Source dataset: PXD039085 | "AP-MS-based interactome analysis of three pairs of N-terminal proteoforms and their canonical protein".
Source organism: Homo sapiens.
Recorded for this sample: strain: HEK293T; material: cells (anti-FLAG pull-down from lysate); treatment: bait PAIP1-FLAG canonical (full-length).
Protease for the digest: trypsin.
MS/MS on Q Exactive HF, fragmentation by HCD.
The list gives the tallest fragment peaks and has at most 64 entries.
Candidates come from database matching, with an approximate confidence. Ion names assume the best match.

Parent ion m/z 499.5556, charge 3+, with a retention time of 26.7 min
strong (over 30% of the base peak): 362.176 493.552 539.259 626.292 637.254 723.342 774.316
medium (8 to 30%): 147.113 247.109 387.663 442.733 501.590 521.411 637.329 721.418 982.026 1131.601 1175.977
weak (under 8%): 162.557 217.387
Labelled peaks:
539.259,y5
626.292,y6 +S
723.342,y7 +P
362.176,y7++
637.254,b5
774.316,b6 +H
387.663,b6++
493.552,precursor-H2O+++
Ranking:
1. RDYSDHPSGGSYR (confidence 90%)
PTMs: none | Monoisotopic mass: 1495.6440 Da | Explained intensity: 78% | Backbone bonds with an ion: 4 of 12 | Measured neutral mass: 1495.645 Da | Order not shown by the fragments: R1-D5, G9-R13